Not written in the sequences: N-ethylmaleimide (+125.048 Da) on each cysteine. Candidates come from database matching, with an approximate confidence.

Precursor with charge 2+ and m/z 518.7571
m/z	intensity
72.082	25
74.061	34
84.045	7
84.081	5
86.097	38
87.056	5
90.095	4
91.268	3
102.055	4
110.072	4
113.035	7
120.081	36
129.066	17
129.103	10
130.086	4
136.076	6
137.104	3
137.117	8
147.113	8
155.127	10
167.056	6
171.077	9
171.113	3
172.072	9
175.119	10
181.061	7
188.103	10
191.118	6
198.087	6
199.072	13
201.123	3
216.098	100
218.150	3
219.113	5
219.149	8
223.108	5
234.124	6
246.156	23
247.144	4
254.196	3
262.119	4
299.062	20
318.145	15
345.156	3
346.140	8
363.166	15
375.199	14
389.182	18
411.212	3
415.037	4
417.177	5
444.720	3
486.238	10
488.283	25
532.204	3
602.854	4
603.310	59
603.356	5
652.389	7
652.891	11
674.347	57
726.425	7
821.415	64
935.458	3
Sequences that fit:
#1 TNFADIEAR, 0.99
PTMs: none | Chemical formula: C44H69N13O16 | Calculated monoisotopic mass: 1035.4985 Da | Mass error: +1.1 ppm | Explained intensity: 67% | Cleavages seen: 8 of 8 | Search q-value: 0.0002 | Source protein: ADP-ribosylation factor GTPase activating protein 3, isoform H (ArfGAP3, A8JNX0) | Species: Drosophila melanogaster | Neutral mass: 1035.500 Da
Identified fragments: 216.098 (b_2) | 821.415 (y_7) | 603.310 (y_5) | 674.347 (y_6) | 86.097 (L/I immonium) | 120.081 (F immonium) | 74.061 (a_1) | 488.283 (y_4) | 246.156 (y_2) | 363.166 (b_3) | 375.199 (y_3) | 199.072 (b_2-NH3) | 175.119 (y_1) | 188.103 (a_2) | 346.140 (b_3-NH3) | 84.045 (E-H2O immonium) | 234.124 (internal NF-CO) | 191.118 (internal FA-CO) | 198.087 (b_2-H2O) | 219.113 (internal FA) | 417.177 (b_4-NH3) | 87.056 (N immonium) | 262.119 (internal NF) | 102.055 (E immonium) | 345.156 (b_3-H2O) | 532.204 (b_5-NH3) | 411.212 (y_7++) | 935.458 (y_8)

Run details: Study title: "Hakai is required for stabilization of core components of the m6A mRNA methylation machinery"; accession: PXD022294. Taxonomy: Drosophila melanogaster. The peptides result from digestion with trypsin. The spectra come from Q Exactive Plus, and fragmentation was by HCD.